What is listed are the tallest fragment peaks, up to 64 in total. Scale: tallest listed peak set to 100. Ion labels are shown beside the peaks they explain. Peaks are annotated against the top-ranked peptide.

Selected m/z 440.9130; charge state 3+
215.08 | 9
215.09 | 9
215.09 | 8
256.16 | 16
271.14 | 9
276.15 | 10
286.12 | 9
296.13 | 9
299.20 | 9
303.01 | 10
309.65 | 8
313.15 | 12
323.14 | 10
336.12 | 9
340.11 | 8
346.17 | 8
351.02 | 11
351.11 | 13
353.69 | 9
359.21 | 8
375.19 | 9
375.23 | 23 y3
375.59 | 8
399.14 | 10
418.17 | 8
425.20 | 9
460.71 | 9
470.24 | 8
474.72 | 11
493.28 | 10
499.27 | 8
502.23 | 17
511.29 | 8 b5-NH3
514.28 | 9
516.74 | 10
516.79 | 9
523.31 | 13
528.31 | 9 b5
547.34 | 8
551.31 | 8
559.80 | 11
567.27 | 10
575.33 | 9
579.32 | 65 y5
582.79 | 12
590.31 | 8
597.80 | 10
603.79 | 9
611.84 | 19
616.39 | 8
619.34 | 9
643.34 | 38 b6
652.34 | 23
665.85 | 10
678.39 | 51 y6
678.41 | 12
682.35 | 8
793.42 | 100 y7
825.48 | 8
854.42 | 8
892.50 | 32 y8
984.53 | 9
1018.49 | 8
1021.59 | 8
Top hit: VSNKVDVGFTVR
ID confidence: fairly high
Intensity explained: 37%
Backbone bonds with an ion: 5 of 11
Taxon: Flavobacterium johnsoniae
Measured neutral mass: 1319.717 Da
Order taken from the database: V1-K4, G8-F9, T10-R12

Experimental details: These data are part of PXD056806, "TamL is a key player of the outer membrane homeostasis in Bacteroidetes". Species: Flavobacterium johnsoniae. Experimental condition: medium: CYE medium. The protease here was trypsin. Acquired on timsTOF Pro.